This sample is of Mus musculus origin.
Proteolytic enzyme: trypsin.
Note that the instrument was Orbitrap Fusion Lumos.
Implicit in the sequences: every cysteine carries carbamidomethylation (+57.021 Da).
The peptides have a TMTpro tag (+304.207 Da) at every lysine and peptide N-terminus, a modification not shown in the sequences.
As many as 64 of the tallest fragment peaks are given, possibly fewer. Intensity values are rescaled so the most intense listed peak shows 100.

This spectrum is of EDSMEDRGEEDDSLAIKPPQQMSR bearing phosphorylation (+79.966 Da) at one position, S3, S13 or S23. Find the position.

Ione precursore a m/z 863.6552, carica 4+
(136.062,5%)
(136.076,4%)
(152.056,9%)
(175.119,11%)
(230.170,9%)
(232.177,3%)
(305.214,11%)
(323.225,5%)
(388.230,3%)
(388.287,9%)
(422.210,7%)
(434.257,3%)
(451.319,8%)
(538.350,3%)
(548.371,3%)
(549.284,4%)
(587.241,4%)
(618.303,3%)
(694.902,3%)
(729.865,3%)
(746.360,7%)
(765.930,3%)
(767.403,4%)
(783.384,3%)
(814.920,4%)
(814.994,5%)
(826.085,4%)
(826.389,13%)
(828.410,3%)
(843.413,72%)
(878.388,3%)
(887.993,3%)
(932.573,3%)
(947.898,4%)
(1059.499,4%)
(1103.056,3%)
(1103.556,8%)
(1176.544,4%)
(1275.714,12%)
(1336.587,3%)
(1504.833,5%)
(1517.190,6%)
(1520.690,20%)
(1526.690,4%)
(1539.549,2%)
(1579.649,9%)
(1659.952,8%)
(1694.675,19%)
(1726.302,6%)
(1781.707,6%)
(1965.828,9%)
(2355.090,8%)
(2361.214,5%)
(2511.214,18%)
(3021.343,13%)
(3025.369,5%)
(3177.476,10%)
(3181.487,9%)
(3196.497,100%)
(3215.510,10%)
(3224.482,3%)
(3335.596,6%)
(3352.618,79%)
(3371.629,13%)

S3 is the modified position, so the peptide reads EDS(ph)MEDRGEEDDSLAIKPPQQMSR. y19^3 at 826.085, y12 at 1659.952 and y18 at 2361.214 will fit S3 but will not fit S13. y7 at 843.413, y8 at 1275.714 and y12 at 1659.952 can be explained by S3 but not by S23.

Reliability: 0.99
Annotated peaks:
- 175.119: y1
- 305.214: tag ion
- 422.210: y7^2
- 434.257: b1
- 549.284: b2
- 618.303: b3-H3PO4
- 694.902: y9^2
- 746.360: y6
- 826.085: y19^3
- 826.389: y7-NH3
- 843.413: y7
- 878.388: b5-H3PO4
- 887.993: y13^2
- 947.898: b14-H3PO4^2
- 1103.056: y17^2
- 1275.714: y8
- 1579.649: b11-H3PO4
- 1659.952: y12
- 1694.675: b12-H3PO4
- 1726.302: prec^2
- 1781.707: b13-H3PO4
- 1965.828: b15-H3PO4
- 2361.214: y18
- 2511.214: b17-H3PO4